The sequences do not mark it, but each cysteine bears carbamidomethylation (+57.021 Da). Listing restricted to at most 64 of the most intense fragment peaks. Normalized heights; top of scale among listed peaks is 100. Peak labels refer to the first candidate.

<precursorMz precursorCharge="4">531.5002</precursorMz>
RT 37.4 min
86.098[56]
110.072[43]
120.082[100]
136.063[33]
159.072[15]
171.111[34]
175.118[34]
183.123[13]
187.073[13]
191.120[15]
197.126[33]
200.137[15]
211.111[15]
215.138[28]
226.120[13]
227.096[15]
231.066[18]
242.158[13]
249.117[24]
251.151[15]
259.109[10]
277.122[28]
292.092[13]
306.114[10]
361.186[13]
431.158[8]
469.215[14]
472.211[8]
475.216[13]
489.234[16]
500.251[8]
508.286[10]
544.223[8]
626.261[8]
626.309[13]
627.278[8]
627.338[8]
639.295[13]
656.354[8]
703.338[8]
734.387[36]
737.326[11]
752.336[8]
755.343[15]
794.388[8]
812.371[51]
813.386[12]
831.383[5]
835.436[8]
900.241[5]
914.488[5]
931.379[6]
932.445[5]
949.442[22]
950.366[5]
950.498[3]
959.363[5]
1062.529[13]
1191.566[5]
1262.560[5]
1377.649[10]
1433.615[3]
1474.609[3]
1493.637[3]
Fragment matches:
175.118  y(1) +R
361.186  y(3) +GE
489.234  y(4) +Q
626.309  y(5) +H
755.343  y(6) +E
812.371  y(7) +G
949.442  y(8) +H
475.216  y(8) 2+
1062.529  y(9) +L
1191.566  y(10) +E
1262.560  y(11) +A
1377.649  y(12) +D
171.111  b(2) +IG
242.158  b(3) +A
932.445  b(9)
472.211  y(4)-NH3
737.326  y(6)-H2O
931.379  y(8)-H2O
1474.609  y(13)-H2O
794.388  y(14)-H2O 2+
500.251  b(5)-H2O
187.073  internal DA
231.066  internal DD
251.151  internal LH
259.109  internal FE-H2O
277.122  internal FE
86.098  immonium L/I
110.072  immonium H
120.082  immonium F
813.386  y(7) isotope
Top hit: IGAFEIDDAELHGEHQGER [0.99]
Modified residues: none
Chemical formula: C90H135N27O33
Theoretical neutral mass: 2121.9716 Da
Error: +0.1 ppm
Intensity explained: 59%
Bonds covered: 13 of 18
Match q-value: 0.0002
Stretches of unproven order: I1-G2, F4-D7, G17-E18

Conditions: Protease used: trypsin.